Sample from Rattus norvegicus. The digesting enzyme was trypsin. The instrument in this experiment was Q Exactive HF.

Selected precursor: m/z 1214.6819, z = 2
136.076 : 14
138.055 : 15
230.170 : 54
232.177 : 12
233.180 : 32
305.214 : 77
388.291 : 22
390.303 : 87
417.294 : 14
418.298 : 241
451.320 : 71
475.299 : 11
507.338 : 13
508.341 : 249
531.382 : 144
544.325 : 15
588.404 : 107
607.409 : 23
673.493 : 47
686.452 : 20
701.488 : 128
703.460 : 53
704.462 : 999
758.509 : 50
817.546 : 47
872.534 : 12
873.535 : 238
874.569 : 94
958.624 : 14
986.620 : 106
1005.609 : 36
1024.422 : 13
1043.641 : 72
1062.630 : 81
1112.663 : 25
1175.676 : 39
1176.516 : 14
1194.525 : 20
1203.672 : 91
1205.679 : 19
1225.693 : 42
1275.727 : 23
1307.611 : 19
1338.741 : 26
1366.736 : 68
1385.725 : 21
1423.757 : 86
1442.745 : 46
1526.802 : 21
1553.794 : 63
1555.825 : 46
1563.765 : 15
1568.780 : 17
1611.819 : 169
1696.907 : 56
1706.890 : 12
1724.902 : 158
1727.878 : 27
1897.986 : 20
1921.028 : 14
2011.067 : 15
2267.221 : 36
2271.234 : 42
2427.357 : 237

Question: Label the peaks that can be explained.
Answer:
451.320	y1
508.341	y2
607.409	y3
704.462	y4
817.546	y5
874.569	y6
1005.609	y7
1062.630	y8
1225.693	y9
1385.725	y10
1442.745	y11
1555.825	y12
1727.878	y14
1897.986	y16
2011.067	y17
418.298	b1
531.382	b2
588.404	b3
701.488	b4
758.509	b5
873.535	b6
986.620	b7
1043.641	b8
1203.672	b9
1366.736	b10
1423.757	b11
1611.819	b13
1724.902	b14
1921.028	b16
686.452	y4-H2O
1706.890	b14-H2O
390.303	a1
673.493	a4
958.624	a7
1175.676	a9
1338.741	a10
1696.907	a14
1205.679	precursor-H2O^2+
136.076	Imm-Y
305.214	intact tag

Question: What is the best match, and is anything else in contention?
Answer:
1) (+304.21)-ILGLGDLGC(+57.02)YGMGIPVGK(+304.21): 99%

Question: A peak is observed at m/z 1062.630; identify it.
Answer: Peak at m/z 1062.630, assigned y8: the last 8 residues (GMGIPVGK), charge 1+.

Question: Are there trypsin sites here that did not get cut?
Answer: Zero missed sites.

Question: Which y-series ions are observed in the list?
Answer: y1, y2, y3, y4, y5, y6, y7, y8, y9, y10, y11, y12, y14, y16 and y17.

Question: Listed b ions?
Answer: b1, b2, b3, b4, b5, b6, b7, b8, b9, b10, b11, b13, b14 and b16.